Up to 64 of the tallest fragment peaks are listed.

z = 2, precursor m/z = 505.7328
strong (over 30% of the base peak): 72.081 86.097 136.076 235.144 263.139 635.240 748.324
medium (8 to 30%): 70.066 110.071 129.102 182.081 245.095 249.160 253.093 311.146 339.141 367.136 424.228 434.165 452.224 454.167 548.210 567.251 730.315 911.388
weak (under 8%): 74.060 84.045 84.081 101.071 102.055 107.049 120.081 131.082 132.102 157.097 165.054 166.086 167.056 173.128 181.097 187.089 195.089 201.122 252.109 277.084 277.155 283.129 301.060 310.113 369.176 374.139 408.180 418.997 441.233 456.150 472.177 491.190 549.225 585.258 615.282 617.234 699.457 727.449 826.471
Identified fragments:
235.144  a2
136.076  Y immonium
635.240  y6
72.081  V immonium
748.324  y7
263.139  b2
86.097  L/I immonium
434.165  y3
339.141  int(SGGH)
110.071  H immonium
548.210  y5
182.081  y1
730.315  y7-H2O
911.388  y8
249.160  int(YI-CO)
367.136  int(GGHD)
253.093  int(HD)
617.234  y6-H2O
252.109  int(GGH)
491.190  y4
195.089  int(GH)
310.113  int(GHD)
201.122  int(IS)
277.155  int(YI)
173.128  int(IS-CO)
Likeliest peptide: VYISGGHDY (99%)
Calculated mass: 1009.4505 Da; Cleavages seen: 7 of 8; Neutral mass: 1009.451 Da; Order not shown by the fragments: H7-D8

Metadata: Organism: Homo sapiens. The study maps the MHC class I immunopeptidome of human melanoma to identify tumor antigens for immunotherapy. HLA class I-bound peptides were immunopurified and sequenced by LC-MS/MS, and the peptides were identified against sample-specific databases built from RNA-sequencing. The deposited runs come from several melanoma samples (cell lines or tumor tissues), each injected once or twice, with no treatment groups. The sample: extract: MHC class I immunoprecipitated peptides. Digestion protocol: none (no protease). Data were collected on orbitrap.